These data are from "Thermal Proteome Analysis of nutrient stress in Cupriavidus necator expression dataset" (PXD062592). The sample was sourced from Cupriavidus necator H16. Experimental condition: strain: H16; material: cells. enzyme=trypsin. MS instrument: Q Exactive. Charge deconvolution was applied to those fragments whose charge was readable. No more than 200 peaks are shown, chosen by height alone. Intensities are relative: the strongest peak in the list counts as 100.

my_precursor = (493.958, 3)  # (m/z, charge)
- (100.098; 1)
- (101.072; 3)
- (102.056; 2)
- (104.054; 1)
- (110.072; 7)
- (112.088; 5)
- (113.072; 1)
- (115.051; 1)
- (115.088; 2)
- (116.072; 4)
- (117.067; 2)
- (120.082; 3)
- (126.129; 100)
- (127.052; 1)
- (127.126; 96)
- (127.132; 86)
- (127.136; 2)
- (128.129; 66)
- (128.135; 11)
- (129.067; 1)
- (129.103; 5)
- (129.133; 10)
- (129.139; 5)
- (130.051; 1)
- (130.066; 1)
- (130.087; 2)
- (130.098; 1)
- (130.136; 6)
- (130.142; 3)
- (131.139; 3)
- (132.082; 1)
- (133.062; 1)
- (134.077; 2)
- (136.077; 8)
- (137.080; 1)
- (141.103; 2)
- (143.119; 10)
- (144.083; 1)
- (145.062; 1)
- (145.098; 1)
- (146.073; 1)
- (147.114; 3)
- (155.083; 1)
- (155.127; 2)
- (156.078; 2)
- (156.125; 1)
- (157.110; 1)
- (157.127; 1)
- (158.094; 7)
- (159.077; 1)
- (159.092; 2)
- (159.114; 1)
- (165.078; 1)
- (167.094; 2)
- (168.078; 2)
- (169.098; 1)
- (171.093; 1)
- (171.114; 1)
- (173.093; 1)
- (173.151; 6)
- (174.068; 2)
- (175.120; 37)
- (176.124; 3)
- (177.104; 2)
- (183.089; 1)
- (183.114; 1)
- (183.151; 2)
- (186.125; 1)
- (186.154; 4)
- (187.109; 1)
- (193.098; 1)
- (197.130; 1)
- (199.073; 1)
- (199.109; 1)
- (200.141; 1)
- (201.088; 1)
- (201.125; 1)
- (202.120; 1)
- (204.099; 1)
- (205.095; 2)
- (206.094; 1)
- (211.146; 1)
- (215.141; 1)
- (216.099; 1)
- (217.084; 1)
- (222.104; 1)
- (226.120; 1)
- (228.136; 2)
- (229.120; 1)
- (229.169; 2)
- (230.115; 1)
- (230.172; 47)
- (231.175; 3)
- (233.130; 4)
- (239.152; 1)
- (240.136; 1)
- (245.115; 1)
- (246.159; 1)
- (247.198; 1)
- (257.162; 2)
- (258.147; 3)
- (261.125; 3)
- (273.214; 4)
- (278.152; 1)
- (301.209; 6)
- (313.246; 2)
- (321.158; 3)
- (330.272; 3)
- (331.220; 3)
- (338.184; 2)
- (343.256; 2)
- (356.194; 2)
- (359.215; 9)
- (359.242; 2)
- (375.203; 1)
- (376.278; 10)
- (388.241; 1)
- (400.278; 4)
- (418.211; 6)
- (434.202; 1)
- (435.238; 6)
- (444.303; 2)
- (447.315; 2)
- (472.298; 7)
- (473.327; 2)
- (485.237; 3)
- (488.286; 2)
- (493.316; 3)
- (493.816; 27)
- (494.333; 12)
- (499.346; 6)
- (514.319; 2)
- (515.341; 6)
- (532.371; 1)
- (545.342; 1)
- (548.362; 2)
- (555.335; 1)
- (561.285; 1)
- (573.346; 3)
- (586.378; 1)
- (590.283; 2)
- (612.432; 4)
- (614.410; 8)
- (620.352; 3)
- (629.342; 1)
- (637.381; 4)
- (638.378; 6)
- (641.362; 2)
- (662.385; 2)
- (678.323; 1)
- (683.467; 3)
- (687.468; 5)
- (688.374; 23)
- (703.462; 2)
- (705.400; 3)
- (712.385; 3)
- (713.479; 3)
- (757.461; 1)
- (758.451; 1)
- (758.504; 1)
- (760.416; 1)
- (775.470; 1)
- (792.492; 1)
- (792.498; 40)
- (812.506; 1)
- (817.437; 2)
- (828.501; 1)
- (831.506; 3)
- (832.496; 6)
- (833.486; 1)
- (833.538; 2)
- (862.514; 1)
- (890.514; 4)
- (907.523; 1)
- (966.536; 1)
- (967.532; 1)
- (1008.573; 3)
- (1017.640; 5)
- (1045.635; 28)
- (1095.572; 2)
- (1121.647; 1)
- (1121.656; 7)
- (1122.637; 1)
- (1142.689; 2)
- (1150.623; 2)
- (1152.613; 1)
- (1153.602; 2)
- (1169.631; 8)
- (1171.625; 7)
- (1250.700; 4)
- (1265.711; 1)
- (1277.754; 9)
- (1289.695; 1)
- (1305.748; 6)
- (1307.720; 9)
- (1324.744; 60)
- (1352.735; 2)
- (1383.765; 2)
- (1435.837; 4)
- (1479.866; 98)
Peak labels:
Imm-E	102.056
Imm-R-17	112.088
reporter ion	126.129
reporter ion	127.126
reporter ion	127.132
reporter ion	127.136
reporter ion	128.129
reporter ion	128.135
reporter ion	129.133
reporter ion	129.139
reporter ion	130.136
reporter ion	130.142
reporter ion	131.139
Imm-Y	136.077
Imm-Y M+1	137.080
y1-18	157.110
y1-17	158.094
y1	175.120
y1 M+1	176.124
cleaved tag	230.172
cleaved tag M+1	231.175
y2-17	321.158
a1	331.220
y2	338.184
b1	359.215
y4-17^2	388.241
y3-17	418.211
y3	435.238
a2	444.303
b2	472.298
p-17^3	488.286
b5-18^2	514.319
b3-18	555.335
b3	573.346
b4	688.374
y4-17	775.470
y4	792.498
y5	907.523
y6	1008.573
a5	1017.640
b5	1045.635
y7	1121.656
b6	1142.689
a7	1277.754
b7	1305.748
p	1479.866
Likeliest peptide: [TMT6plex]-ELTDK[TMT6plex]PYR
Confidence: confident
Not ruled out: none close
Modifications: a TMT 6/10/11-plex tag on the N-terminus and a TMT 6/10/11-plex tag on K5
Elemental formula: C61[13C]8H112N14[15N]2O19
Calculated mass: 1478.8499 Da
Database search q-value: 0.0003
Neutral mass: 1478.852 Da
Cleavage: one end was not made by the enzyme
Order not shown by the fragments: none